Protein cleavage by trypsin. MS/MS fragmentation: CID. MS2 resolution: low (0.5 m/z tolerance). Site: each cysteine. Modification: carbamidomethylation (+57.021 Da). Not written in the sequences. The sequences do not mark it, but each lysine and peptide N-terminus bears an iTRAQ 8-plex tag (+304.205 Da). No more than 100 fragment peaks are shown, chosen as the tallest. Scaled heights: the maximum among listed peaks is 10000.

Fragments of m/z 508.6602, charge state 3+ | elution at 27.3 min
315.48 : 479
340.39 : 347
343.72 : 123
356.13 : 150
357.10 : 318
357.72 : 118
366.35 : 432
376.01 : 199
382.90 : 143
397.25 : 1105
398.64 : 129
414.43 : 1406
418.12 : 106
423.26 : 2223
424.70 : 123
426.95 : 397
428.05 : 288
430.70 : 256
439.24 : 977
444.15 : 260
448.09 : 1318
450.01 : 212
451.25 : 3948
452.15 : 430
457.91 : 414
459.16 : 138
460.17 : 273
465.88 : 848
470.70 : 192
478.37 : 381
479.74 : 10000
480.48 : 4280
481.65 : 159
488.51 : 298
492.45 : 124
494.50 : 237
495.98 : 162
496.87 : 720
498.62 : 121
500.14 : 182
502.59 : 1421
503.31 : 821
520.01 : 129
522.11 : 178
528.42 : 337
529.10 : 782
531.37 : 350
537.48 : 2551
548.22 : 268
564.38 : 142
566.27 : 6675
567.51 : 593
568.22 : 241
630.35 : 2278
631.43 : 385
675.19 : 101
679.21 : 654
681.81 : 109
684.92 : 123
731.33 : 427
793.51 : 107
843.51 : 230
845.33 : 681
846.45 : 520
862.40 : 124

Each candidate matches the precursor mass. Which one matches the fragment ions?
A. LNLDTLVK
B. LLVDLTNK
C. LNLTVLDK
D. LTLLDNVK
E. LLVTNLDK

Pick E, LLVTNLDK. Ion matches (b and y): 4 for A, 6 for B, 7 for C, 3 for D and 13 for E.

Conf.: near certain, 99%
Explained peaks:
y4++: 397.25
b5-H2O++: 414.43
b5++: 423.26
y5-NH3++ or y5-H2O++: 439.24
y5++: 448.09
y1: 451.25
y1 iso1: 452.15
b6++: 479.74
p-H2O+++: 502.59
a2: 503.31
b2: 531.37
b7++: 537.48
y2-H2O: 548.22
y2: 566.27
b3: 630.35
b3 iso1: 631.43
b4: 731.33
b5: 845.33